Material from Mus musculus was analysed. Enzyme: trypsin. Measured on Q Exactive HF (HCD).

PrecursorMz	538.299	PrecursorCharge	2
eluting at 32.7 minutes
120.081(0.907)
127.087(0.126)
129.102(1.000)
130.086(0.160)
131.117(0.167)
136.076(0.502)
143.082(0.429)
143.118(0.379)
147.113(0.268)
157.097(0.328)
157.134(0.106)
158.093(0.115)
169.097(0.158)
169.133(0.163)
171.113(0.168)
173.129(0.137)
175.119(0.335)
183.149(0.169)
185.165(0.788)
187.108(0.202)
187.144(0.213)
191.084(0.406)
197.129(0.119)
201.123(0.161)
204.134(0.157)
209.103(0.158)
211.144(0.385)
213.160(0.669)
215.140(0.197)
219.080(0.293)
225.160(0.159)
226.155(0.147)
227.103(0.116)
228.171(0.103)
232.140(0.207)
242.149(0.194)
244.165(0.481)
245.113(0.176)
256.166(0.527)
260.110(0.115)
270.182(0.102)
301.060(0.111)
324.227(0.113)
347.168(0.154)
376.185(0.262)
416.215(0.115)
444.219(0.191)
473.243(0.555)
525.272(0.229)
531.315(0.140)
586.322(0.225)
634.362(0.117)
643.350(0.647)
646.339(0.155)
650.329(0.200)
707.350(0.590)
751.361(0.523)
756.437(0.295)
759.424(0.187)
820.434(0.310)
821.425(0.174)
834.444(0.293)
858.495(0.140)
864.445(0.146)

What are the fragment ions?
ion	m/z
y1	175.119
y2	232.140
y6	650.329
y7	707.350
y8	820.434
b2	157.097
b3	256.166
y1-NH3	158.093
y5-CH4SO	473.243
y7-CH4SO	643.350
y8-CH4SO	756.437
a2	129.102
a3	228.171
int GVL	270.182

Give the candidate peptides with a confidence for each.
* VGVLGLGTM[Oxidation]GR | very high

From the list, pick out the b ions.
b2 and b3.